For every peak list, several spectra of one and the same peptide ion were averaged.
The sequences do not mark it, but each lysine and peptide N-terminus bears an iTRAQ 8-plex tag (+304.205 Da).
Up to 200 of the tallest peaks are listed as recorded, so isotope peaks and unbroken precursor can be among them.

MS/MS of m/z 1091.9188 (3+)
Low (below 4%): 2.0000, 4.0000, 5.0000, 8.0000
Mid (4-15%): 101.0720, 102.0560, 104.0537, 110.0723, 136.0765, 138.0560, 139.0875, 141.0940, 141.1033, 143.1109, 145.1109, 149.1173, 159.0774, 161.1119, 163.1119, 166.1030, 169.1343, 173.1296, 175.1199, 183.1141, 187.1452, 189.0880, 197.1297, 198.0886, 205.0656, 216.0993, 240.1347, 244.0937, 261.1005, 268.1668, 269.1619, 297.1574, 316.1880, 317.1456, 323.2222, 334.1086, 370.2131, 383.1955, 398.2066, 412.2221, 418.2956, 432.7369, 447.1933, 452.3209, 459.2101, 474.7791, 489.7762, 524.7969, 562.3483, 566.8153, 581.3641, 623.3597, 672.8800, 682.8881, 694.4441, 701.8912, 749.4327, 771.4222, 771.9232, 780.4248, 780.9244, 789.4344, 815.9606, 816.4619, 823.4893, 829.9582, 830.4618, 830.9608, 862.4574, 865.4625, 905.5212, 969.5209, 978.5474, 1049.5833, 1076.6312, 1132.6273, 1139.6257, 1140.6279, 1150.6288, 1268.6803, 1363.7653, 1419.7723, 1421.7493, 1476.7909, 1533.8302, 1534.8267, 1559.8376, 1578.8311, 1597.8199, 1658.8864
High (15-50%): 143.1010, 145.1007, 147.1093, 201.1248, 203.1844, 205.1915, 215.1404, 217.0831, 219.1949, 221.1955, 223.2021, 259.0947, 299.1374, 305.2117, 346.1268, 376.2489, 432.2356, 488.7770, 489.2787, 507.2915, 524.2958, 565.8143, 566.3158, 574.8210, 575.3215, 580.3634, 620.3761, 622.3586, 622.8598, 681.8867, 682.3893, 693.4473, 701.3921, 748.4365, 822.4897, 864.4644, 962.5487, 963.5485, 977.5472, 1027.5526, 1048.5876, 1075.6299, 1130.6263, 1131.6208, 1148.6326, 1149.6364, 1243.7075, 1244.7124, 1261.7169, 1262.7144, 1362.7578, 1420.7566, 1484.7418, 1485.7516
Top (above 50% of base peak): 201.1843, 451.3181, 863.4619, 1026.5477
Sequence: AMLQDIATLTGGTVISEEIGM(ox)ELEK, 99%
Bond coverage: 20 of 24
Residues the ladder does not order: I6-T8, T13-V14, S16-E17
Explained peaks:
* 451.3181 = y_1
* 580.3634 = y_2
* 693.4473 = y_3
* 822.4897 = y_4
* 969.5209 = y_5
* 1026.5477 = y_6
* 1139.6257 = y_7
* 1268.6803 = y_8
* 1484.7418 = y_10
* 1597.8199 = y_11
* 376.2489 = b_1
* 507.2915 = b_2
* 620.3761 = b_3
* 748.4365 = b_4
* 863.4619 = b_5
* 1148.6326 = b_8
* 1261.7169 = b_9
* 1362.7578 = b_10
* 1419.7723 = b_11
* 1476.7909 = b_12
* 562.3483 = y_2-H2O
* 905.5212 = y_5-CH4SO
* 962.5487 = y_6-CH4SO
* 1075.6299 = y_7-CH4SO
* 1420.7566 = y_10-CH4SO
* 1533.8302 = y_11-CH4SO
* 1130.6263 = b_8-H2O
* 1243.7075 = b_9-H2O
* 1559.8376 = b_13-H2O
* 198.0886 = internal TGG-H2O
* 216.0993 = internal TGG
* 316.1880 = internal TLT
* 317.1456 = internal TGGT
* 334.1086 = internal GM(ox)E
* 346.1268 = internal SEE
* 447.1933 = internal EIGM(ox)
* 459.2101 = internal ISEE
* 101.0720 = Imm-Q
* 102.0560 = Imm-E
* 104.0537 = Imm-M
* 305.2117 = tag ion
* 452.3209 = y_1 iso1
* 581.3641 = y_2 iso1
* 694.4441 = y_3 iso1
* 749.4327 = b_4 iso1
* 823.4893 = y_4 iso1
* 864.4644 = b_5 iso1
* 865.4625 = b_5 iso2
* 963.5485 = y_6-CH4SO iso1
* 1027.5526 = y_6 iso1
* 1076.6312 = y_7-CH4SO iso1
* 1131.6208 = b_8-H2O iso1
* 1132.6273 = b_8-H2O iso2
* 1140.6279 = y_7 iso1
* 1149.6364 = b_8 iso1
* 1150.6288 = b_8 iso2
* 1244.7124 = b_9-H2O iso1
* 1262.7144 = b_9 iso1
* 1363.7653 = b_10 iso1
* 1421.7493 = y_10-CH4SO iso1
* 1485.7516 = y_10 iso1
* 1534.8267 = y_11-CH4SO iso1

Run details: Biological source: Escherichia coli. Ion dissociation was performed by HCD.